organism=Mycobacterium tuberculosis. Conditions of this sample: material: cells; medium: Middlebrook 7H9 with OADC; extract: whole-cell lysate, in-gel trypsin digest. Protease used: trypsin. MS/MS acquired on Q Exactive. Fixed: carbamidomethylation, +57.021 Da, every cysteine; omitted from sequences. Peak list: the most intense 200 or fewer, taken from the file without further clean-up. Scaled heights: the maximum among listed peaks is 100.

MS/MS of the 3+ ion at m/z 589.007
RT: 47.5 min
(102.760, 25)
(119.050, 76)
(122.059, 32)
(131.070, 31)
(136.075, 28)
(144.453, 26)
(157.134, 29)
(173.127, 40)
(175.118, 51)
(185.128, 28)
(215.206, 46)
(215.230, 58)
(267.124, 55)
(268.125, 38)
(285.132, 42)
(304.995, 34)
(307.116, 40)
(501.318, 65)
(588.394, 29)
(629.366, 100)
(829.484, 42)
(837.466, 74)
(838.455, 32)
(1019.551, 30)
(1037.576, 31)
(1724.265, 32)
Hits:
1. LAGLRPNDVTVQGVLGR (confidence 0.90)
PTMs: none | Formula: C76H133N25O23 | Calculated monoisotopic mass: 1764.0006 Da | Intensity explained: 40% | Cleavages seen: 7 of 16 | Organism: Mycobacterium tuberculosis
Labelled peaks:
157.13	a2
175.12	y1
185.13	b2
501.32	y5
629.37	y6
829.48	y8
837.47	b8
1019.55	b10-18
1037.58	b10